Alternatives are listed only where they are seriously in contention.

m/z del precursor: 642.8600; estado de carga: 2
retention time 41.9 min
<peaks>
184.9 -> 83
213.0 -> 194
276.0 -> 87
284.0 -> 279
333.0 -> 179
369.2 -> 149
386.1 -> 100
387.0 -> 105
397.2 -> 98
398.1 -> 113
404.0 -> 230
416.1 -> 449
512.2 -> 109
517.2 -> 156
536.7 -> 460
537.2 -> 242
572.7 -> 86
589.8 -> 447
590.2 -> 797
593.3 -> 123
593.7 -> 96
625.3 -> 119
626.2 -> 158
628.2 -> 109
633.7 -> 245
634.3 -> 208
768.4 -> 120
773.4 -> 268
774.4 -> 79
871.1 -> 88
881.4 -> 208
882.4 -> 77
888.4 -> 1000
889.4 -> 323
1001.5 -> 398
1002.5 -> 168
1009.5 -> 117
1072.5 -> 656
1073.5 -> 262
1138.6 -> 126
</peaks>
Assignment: VLAIDQQIQEK (high, 99%)
Modifications: none
Chemical formula: C56H97N15O19
Theoretical neutral mass: 1283.7085 Da
Mass error: -2.4 ppm
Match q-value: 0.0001
Residues whose order the peaks leave open: none
Ions assigned:
| m/z | ion |
|---|---|
| 276.0 | y2 |
| 404.0 | y3 |
| 517.2 | y4 |
| 773.4 | y6 |
| 888.4 | y7 |
| 1001.5 | y8 |
| 1072.5 | y9 |
| 536.7 | y9++ |
| 593.3 | y10++ |
| 213.0 | b2 |
| 284.0 | b3 |
| 397.2 | b4 |
| 512.2 | b5 |
| 768.4 | b7 |
| 881.4 | b8 |
| 1009.5 | b9 |
| 1138.6 | b10 |
| 386.1 | y3-H2O |
| 628.2 | y5-NH3 |
| 369.2 | a4 |
| 387.0 | y3-NH3 or y6++ |
| 633.7 | precursor-H2O++ |
| 774.4 | y6 13C |
| 882.4 | b8 13C |
| 889.4 | y7 13C |
| 1002.5 | y8 13C |
| 1073.5 | y9 13C |

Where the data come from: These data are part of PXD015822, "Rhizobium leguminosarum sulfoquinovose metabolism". The sample material stems from Rhizobium cf. leguminosarum. Conditions of this sample: material: whole cell lysate; treatment: sulfoquinovose. Proteins were subjected to digestion with trypsin. MS/MS on LTQ Orbitrap Elite, fragmentation by CID. MS2 resolution: low (0.5 m/z tolerance).